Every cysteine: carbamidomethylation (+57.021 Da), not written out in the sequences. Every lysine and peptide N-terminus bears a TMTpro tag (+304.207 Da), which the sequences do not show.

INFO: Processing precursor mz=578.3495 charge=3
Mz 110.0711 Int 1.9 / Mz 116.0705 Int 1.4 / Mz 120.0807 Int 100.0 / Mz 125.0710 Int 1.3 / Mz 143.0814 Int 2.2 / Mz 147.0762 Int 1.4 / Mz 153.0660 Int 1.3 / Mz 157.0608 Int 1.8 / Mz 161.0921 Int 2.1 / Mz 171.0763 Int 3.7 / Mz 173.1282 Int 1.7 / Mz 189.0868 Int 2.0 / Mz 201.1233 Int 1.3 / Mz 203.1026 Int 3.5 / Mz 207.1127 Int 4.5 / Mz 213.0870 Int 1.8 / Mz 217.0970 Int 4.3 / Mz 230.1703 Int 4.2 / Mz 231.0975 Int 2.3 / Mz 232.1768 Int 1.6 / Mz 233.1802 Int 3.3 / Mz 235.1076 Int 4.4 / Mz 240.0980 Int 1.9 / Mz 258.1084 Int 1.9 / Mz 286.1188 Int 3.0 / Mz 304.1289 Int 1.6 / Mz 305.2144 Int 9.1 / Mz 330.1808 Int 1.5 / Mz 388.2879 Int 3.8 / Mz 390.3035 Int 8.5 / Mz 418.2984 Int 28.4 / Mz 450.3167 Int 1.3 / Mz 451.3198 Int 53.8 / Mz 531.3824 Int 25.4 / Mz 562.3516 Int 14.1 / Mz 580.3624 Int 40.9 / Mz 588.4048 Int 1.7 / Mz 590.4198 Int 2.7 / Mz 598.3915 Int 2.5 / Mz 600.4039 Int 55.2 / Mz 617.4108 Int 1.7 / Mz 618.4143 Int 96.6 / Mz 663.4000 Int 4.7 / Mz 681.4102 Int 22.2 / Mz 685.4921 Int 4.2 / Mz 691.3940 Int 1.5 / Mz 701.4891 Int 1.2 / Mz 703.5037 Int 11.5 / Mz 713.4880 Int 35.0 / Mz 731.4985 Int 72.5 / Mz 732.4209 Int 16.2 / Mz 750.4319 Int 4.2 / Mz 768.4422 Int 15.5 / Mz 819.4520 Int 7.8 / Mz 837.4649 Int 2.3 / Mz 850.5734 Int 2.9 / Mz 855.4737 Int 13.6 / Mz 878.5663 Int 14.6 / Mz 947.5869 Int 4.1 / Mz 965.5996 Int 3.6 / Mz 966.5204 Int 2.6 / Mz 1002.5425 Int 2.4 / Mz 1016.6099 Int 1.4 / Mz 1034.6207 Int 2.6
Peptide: IISIFSSTEK (near certain)
Molecular formula: C67[13C]14H135N13[15N]4O23; Precursor error: -0.1 ppm; Protein: Serine/threonine-protein kinase PAK 2 (Pak2, Q64303); Taxon: Rattus norvegicus; Precursor neutral mass: 1732.027 Da
Peak identities:
Imm-F: 120.0807
b3: 618.4143
b4: 731.4985
b3-H2O: 600.4039
y1: 451.3198
y2: 580.3624
b4-H2O: 713.4880
b1: 418.2984
b2: 531.3824
y3: 681.4102
y4: 768.4422
b5: 878.5663
y2-H2O: 562.3516
y5: 855.4737
a4: 703.5037
whole tag: 305.2144
a1: 390.3035
y3-H2O: 663.4000
int. FS-CO: 207.1127
int. FS: 235.1076
int. FS-H2O: 217.0970
y4-H2O: 750.4319
b6-H2O: 947.5869
int. ST-H2O: 171.0763
b6: 965.5996
int. TE-CO: 203.1026
a5: 850.5734
a3: 590.4198
b7-H2O: 1034.6207
y6: 1002.5425
y5-H2O: 837.4649
int. TE: 231.0975
int. ST-CO: 161.0921
int. ST: 189.0868
int. TE-H2O: 213.0870
int. IS-CO: 173.1282
int. IS: 201.1233

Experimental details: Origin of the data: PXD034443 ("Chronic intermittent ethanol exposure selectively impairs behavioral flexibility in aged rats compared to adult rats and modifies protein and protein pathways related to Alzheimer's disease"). The origin of the sample is Rattus norvegicus. Recorded for this sample: material: hippocampus; time: aged (70 weeks old at start); tmt mix: ethanol gavage and water gavage rats; fraction: 22. Proteins were proteolysed with trypsin. Recorded on Q Exactive HF.